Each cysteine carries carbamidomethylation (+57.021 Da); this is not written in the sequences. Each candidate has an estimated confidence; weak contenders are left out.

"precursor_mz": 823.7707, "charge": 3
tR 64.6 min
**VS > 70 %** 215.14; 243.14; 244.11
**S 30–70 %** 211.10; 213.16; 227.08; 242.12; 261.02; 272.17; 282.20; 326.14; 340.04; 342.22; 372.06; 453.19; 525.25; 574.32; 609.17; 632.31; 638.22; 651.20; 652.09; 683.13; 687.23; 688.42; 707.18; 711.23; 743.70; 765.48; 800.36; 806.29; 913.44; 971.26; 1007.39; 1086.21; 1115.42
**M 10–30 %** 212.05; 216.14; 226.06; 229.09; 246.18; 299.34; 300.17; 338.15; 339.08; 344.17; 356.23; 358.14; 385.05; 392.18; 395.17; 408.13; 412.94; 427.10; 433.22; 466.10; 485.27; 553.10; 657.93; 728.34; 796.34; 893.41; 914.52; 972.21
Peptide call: GALPNQLCIEDMDVLILAMKPK
Probability: 90%
Not ruled out: none
Calculated monoisotopic mass: 2468.2841 Da
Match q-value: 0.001
What each peak is: 244.11 y2 +PK; 574.32 y5 +AMK; 344.17 y6^2 +L; 800.36 y7 +I; 913.44 y8 +L; 711.23 y18^3; 242.12 b3 +GAL; 453.19 b5 +PN; 226.06 y2-H2O; 485.27 y4-H2O; 687.23 y12^2 or y6; 914.52 y8 iso1

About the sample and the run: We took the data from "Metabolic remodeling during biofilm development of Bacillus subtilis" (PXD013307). Organism(s): Bacillus subtilis subsp. subtilis NCIB 3610 = ATCC 6051 = DSM 10. Recorded for this sample: strain: NCIB 3610; material: pellicle biofilm cells; time: 32 h. The digest was prepared with trypsin. These are HCD spectra. Fragment masses are of low resolution, good to about 0.5 m/z.